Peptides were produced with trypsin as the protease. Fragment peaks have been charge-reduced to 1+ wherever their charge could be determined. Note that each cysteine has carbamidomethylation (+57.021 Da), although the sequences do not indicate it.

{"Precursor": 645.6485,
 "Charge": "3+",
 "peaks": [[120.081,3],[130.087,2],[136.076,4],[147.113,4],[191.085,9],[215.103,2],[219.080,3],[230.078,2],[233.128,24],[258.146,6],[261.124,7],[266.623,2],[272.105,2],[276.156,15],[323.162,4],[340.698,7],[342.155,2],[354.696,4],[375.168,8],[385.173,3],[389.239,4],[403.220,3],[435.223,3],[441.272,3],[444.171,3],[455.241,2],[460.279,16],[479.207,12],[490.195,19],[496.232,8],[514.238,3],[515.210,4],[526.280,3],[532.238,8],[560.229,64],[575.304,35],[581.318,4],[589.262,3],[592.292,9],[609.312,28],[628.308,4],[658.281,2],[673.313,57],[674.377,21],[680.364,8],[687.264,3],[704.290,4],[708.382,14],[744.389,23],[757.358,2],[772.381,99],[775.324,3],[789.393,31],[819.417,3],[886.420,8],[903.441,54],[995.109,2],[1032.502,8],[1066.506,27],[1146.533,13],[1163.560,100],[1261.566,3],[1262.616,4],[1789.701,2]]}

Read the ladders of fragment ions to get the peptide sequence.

The neutral mass is 1933.924 Da for the 3+ precursor at m/z 645.6485.

From the C-terminus, the y series, with water plus one proton (19.018) as its origin:
y1 147.113: +128.095 = K
y2 276.156: +129.043 = E
y3 389.239: +113.083 = L/I
y4 460.279: +71.040 = A
y5 575.304: +115.025 = D
y6 674.377: +99.073 = V
y7 789.393: +115.016 = D
y8 903.441: +114.048 = N
y9 1066.506: +163.065 = Y
y10 1163.560: +97.054 = P
y11 1262.616: +99.056 = V
Whole peptide (MH+) minus the last y ion: 672.31 = a gap of unknown composition

b ions read from the N-terminal end; the starting point is a proton (1.007):
b2 219.080: +218.073 = a gap that could be A + M(+15.99), or M + S
b 560.229: +341.149 = a gap of unknown composition
b 673.313: +113.084 = L/I
b 772.381: +99.068 = V
b 1032.502: +260.121 = a gap that could be L/I + M(+15.99), or P + Y
b 1146.533: +114.031 = N
b 1261.566: +115.033 = D

Sequence with mass gaps: {218.073}{341.149}LVPYNDVDALEK. Any L could be I.

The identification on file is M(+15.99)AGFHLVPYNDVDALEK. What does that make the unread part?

The gap of 218.073 is M(+15.99)A, calculated 218.073.
The gap of 341.149 is GFH, calculated 341.149.
Whole peptide: calculated 1933.924 Da, measured 1933.924.

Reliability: 0.99
Marked peaks: [(1163.560, "y(10)+"), (772.381, "b(7)+"), (560.229, "b(5)+"), (673.313, "b(6)+"), (903.441, "y(8)+"), (575.304, "y(5)+"), (789.393, "y(7)+"), (609.312, "b(6)-CH4SO+"), (1066.506, "y(9)+"), (233.128, "internal PY-CO"), (744.389, "a(7)+"), (674.377, "y(6)+"), (490.195, "internal PYND"), (460.279, "y(4)+"), (276.156, "y(2)+"), (708.382, "b(7)-CH4SO+"), (1146.533, "b(10)+"), (191.085, "a(2)+"), (886.420, "y(8)-NH3+"), (496.232, "b(5)-CH4SO+"), (532.238, "a(5)+"), (1032.502, "b(9)+"), (375.168, "internal PYN"), (261.124, "internal PY"), (258.146, "y(2)-H2O+"), (704.290, "internal PYNDVD"), (147.113, "y(1)+"), (136.076, "imm. Y"), (389.239, "y(3)+"), (1262.616, "y(11)+"), (589.262, "internal PYNDV"), (120.081, "imm. F"), (219.080, "b(2)+"), (435.223, "b(8)++"), (444.171, "internal NDVD"), (1261.566, "b(11)+"), (342.155, "internal GFH"), (130.087, "y(1)-NH3+"), (230.078, "internal ND"), (215.103, "internal DV"), (455.241, "internal GFHL")]